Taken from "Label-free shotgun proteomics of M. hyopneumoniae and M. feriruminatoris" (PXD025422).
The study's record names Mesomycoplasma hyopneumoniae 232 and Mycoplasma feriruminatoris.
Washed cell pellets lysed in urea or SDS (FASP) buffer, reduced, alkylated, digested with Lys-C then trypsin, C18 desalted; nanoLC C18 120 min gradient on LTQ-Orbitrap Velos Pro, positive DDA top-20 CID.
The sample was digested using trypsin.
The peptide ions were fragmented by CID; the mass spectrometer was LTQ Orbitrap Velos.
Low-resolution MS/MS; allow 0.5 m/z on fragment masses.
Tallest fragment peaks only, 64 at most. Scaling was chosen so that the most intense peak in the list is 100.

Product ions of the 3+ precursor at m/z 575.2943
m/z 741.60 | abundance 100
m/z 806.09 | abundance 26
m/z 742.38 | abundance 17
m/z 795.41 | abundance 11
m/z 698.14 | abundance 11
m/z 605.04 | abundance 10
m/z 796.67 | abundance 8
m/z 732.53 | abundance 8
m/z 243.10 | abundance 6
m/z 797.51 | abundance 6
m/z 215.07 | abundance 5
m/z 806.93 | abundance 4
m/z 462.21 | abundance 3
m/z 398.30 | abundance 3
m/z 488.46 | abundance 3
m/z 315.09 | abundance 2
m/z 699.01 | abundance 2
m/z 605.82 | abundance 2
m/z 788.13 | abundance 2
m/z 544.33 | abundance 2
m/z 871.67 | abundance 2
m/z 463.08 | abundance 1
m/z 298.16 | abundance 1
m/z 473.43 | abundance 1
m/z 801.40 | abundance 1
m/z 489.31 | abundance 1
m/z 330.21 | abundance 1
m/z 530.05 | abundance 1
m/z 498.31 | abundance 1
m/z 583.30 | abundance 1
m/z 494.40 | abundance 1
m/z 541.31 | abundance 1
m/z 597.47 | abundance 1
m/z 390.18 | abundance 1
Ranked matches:
- IESWVWKPDTTSFK | confident
Molecular formula: C82H118N18O23; Theoretical neutral mass: 1722.8617 Da; Precursor error: -0.4 ppm; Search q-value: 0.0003; Protein: 5'-nucleotidase (ushA, Q5ZZQ6); Taxon: Mesomycoplasma hyopneumoniae; Precursor neutral mass: 1722.861 Da
Matched peaks: 215.07 is a(2)+, 243.10 is b(2)+, 398.30 is y(7)++, 462.21 is y(8)++, 605.04 is y(10)++, 698.14 is y(11)++ or y(6)+, 732.53 is y(12)-H2O++, 741.60 is y(12)++, 795.41 is y(7)+, 806.09 is y(13)++